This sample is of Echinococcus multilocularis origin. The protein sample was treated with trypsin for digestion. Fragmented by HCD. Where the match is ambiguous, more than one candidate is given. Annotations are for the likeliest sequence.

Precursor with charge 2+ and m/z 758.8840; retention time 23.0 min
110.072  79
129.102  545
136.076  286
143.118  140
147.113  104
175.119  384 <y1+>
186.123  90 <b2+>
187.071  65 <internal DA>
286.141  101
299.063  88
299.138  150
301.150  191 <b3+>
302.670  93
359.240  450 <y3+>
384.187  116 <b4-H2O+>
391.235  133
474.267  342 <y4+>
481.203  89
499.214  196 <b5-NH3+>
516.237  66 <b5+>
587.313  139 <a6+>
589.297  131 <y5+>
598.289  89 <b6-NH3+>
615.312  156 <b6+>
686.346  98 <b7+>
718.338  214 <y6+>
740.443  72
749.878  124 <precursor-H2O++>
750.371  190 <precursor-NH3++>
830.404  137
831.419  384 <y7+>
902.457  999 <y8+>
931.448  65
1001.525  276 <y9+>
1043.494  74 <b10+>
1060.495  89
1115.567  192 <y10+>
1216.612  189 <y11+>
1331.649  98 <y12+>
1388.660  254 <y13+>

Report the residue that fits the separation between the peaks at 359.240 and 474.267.
The interval measures 115.027 and matches aspartate (D), residue mass 115.027.

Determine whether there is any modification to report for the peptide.
No modifications to list.

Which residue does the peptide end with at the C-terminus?
Arginine (R)

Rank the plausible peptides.
KGDTNVALEDDALR [confident, 99%]

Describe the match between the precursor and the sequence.
theoretical_mz=758.8837; error=+0.4 ppm.

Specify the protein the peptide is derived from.
Transmembrane receptor eukaryota (EmuJ_000413600, A0A068Y1I5), residues 308 to 321.